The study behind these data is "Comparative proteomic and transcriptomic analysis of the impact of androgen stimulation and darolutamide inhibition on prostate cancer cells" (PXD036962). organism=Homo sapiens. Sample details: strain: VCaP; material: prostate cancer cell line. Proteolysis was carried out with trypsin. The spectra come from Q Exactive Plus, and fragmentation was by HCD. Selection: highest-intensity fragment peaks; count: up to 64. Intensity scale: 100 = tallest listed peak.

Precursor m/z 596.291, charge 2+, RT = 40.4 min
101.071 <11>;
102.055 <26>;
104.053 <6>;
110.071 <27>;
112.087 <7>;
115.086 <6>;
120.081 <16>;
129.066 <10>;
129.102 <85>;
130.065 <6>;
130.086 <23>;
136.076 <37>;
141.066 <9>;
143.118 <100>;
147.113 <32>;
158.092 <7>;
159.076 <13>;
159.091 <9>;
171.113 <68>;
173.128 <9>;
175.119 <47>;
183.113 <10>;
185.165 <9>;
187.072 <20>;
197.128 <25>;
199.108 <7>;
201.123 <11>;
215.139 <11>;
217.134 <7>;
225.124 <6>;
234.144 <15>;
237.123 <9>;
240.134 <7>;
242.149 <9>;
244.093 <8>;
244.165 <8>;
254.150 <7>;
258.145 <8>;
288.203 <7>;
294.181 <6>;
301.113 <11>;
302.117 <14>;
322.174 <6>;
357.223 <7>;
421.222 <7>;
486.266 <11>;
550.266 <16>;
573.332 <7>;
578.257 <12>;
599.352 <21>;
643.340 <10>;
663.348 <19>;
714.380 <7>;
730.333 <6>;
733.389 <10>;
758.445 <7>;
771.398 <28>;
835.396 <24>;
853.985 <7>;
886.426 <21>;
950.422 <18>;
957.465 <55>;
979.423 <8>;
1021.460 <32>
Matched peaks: 175.119 -> y1+ | 421.222 -> y3+ | 550.266 -> y4+ | 663.348 -> y5+ | 835.396 -> y7+ | 950.422 -> y8+ | 1021.460 -> y9+ | 171.113 -> b2+ | 242.149 -> b3+ | 158.092 -> y1-NH3+ | 357.223 -> y3-CH4SO+ | 486.266 -> y4-CH4SO+ | 599.352 -> y5-CH4SO+ | 714.380 -> y6-CH4SO+ | 771.398 -> y7-CH4SO+ | 886.426 -> y8-CH4SO+ | 957.465 -> y9-CH4SO+ | 143.118 -> a2+ | 244.093 -> int. ADG | 102.055 -> imm(E) | 104.053 -> imm(M) | 112.087 -> imm(R-NH3)
Likeliest peptide: AVADGDLEM[Oxidation]VR (confidence 99%)
Calculated monoisotopic mass: 1190.5601 Da
Intensity explained: 49%
Bond coverage: 7 of 10
Protein: Ankyrin repeat domain-containing protein 27 (ANKRD27, Q96NW4)
Order taken from the database: A1-V2, G5-D6, M9-V10